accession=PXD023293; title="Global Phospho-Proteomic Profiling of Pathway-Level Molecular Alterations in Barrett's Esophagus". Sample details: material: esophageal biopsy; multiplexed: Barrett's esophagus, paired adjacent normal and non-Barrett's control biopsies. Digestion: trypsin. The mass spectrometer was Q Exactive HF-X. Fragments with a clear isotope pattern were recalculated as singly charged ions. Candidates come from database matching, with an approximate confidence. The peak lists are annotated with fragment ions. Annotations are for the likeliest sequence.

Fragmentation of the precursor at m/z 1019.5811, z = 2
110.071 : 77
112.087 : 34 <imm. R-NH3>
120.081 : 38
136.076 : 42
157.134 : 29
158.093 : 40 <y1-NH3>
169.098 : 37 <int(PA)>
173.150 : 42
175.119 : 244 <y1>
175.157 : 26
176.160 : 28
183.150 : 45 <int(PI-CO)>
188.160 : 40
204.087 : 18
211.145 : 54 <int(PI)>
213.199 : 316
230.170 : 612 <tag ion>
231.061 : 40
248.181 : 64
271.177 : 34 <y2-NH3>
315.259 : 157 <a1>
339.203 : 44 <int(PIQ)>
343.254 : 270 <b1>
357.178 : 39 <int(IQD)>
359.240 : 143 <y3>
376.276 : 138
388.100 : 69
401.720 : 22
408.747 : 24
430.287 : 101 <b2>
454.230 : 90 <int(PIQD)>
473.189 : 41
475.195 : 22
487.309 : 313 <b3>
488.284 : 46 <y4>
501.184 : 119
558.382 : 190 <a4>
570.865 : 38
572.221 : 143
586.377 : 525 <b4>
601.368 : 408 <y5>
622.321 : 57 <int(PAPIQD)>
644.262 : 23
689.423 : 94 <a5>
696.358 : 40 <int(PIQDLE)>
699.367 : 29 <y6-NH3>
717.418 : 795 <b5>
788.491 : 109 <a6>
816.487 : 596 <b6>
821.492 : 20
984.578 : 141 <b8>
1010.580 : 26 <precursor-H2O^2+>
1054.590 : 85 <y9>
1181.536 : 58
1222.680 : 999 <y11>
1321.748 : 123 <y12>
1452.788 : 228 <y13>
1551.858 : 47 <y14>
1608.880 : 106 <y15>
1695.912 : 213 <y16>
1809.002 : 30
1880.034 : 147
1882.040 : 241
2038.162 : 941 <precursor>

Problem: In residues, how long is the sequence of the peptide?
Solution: The peptide has 17 residues.

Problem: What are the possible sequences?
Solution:
- (tmt)-LSGVMVPAPIQDLEALR: 99%

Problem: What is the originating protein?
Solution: Ataxin-10 (ATXN10, Q9UBB4), residues 11 to 27.

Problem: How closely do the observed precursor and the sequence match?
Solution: Theoretical m/z = 1019.5820, thus error = -0.9 ppm.

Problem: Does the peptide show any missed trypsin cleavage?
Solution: No missed cleavages.